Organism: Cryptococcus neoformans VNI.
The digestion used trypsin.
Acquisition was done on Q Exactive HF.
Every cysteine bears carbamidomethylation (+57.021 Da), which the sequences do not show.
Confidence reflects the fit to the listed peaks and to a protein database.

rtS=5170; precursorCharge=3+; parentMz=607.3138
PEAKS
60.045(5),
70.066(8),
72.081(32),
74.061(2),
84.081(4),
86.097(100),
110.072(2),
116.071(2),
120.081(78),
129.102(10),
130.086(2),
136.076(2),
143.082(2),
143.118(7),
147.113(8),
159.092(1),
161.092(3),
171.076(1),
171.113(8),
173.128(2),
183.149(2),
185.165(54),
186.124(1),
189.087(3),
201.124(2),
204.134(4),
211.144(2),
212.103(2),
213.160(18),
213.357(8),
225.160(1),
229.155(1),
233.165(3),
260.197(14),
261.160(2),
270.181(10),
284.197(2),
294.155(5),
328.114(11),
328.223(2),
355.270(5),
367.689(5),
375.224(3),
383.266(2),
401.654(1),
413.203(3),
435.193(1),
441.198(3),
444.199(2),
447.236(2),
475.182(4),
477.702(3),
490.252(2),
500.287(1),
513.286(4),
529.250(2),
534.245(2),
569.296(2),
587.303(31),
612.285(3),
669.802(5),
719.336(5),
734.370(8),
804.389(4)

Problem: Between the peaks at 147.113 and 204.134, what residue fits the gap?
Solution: For a gap of 57.021, the match is glycine (G), with residue mass 57.021.

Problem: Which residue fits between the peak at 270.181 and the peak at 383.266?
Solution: The peaks are 113.085 apart, matching leucine or isoleucine (L/I) with residue mass 113.084.

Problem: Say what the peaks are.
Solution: y1 = 147.113 | y1²⁺ = 74.061 | y2 = 204.134 | y4 = 447.236 | y11²⁺ = 612.285 | y12²⁺ = 669.802 | y13²⁺ = 719.336 | y15²⁺ = 804.389 | b2 = 213.160 | b3 = 270.181 | b4 = 383.266 | y1-H2O = 129.102 | y1-NH3 = 130.086 | y2-H2O = 186.124 | a2 = 185.165 | a4 = 355.270 | int(IG-CO) = 143.118 | int(IG) = 171.113 | int(IGL) = 284.197 | immonium V = 72.081 | immonium K-NH3 = 84.081 | immonium L/I = 86.097 | immonium F = 120.081 | immonium W = 159.092

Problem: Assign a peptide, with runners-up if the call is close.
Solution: VIGLVN[Deamidated]GGFEKEEGWGK - near certain

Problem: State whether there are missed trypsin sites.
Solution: 1, located after K11.